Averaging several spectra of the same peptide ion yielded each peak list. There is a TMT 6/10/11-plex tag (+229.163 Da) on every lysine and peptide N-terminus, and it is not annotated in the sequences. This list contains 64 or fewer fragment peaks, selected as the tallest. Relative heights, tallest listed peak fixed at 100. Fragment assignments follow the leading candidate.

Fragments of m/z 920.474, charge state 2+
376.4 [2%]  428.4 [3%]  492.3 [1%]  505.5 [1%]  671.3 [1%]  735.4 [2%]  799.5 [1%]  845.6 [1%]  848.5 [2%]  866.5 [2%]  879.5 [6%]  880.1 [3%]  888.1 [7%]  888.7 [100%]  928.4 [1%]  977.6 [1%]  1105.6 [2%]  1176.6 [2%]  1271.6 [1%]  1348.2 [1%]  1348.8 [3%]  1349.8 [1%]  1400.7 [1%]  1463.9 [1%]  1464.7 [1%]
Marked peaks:
376.4: y_1
505.5: y_2
848.5: y_5
1348.8: y_10
492.3: b_2
1349.8: y_10 M+1
Hits:
- M[+15.9949]DATAQELTEEK (prob. 90%)
Formula: C71[13C]8H132N16[15N]2O29S
Explained intensity: 7%
Backbone bonds with an ion: 4 of 11
Protein's organism: Zea mays
Order taken from the database: M1-D2, A3-E7, L8-E10

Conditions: Origin (species): Zea mays. Tandem mass spectra were obtained by CID. The fragment scans are low resolution (about ±0.5 m/z).